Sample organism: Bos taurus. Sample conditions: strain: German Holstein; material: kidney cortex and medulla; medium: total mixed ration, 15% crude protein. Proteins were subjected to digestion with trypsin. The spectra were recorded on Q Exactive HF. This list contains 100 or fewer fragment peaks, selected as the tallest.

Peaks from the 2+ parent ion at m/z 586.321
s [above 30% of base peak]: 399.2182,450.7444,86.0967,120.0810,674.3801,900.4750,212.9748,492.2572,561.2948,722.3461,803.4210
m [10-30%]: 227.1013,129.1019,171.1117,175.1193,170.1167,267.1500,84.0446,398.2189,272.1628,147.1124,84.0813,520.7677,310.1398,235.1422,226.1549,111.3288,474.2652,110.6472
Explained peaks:
y1 +R 175.1193
y4 +VAE 474.2652
y5 +S 561.2948
y6 +L 674.3801
y7 +E 803.4210
y8 +P 900.4750
y8^2 450.7444
b2 +LG 171.1117
b3 +T 272.1628
y9-H2O^2 492.2572
y10-H2O^2 520.7677
internal PE 227.1013
Imm-E-H2O 84.0446
Imm-L/I 86.0967
Possible peptides:
1. LGTPELSVAER 0.99
Mods: none
Elemental formula: C50H86N14O18
Calculated mass: 1170.6245 Da
Bond coverage: 7 of 10
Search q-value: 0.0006
Precursor neutral mass: 1170.627 Da